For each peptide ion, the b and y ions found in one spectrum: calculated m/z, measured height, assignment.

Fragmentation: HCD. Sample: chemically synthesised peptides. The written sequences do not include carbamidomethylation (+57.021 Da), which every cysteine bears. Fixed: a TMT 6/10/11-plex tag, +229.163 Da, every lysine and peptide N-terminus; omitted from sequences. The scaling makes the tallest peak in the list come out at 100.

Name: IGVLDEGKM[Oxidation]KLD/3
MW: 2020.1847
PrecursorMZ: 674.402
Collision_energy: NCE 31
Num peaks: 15
343.254 28 b1+
400.276 5 b2+
499.344 10 b3+
583.354 27 y6++
604.387 5 y3+
612.428 6 b4+
635.892 9 b8++
647.876 100 y7++
705.389 8 y8++
709.410 3 b9++
727.455 57 b5+
761.931 11 y9++
811.465 3 y10++
839.976 23 y11++
856.498 17 b6+

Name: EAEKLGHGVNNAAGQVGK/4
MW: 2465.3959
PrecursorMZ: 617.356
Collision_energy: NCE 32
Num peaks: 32
217.152 1 y2++
266.686 3 y3++
376.276 7 y1+
408.576 2 b7+++
427.584 9 b8+++
433.297 88 y2+
458.779 1 b4++
460.606 6 b9+++
498.621 15 b10+++
515.321 2 b5++
532.366 44 y3+
536.635 68 b11+++
543.832 4 b6++
559.292 1 b3+
560.314 100 b12+++
583.993 38 b13+++
603.000 27 b14+++
612.361 13 b7++
640.872 6 b8++
645.686 30 b15+++
660.424 7 y4+
678.709 5 b16+++
690.406 10 b9++
717.446 28 y5+
747.427 6 b10++
788.483 12 y6+
804.449 7 b11++
839.967 10 b12++
859.520 2 y7+
875.486 9 b13++
903.997 12 b14++
968.026 7 b15++

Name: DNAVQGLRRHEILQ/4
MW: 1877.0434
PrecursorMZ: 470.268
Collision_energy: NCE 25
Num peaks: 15
147.076 13 y1+
260.160 3 y2+
345.197 1 b1+
417.242 1 y10+++
450.265 1 y11+++
459.240 15 b2+
502.287 3 y4+
502.609 13 b11+++
530.277 50 b3+
540.304 39 b12+++
561.331 13 y9++
577.999 100 b13+++
625.360 71 y10++
629.346 4 b4+
674.894 7 y11++

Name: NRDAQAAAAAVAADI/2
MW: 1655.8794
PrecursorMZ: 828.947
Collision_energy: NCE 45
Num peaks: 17
132.102 4 y1+
247.129 7 y2+
344.213 1 b1+
478.759 66 b7++
514.278 100 b8++
549.796 75 b9++
585.315 29 b10++
615.341 4 b3+
634.849 2 b11++
670.368 1 b12++
686.378 2 b4+
814.437 3 b5+
885.474 4 b6+
956.511 5 b7+
1027.548 6 b8+
1098.585 6 b9+
1169.622 6 b10+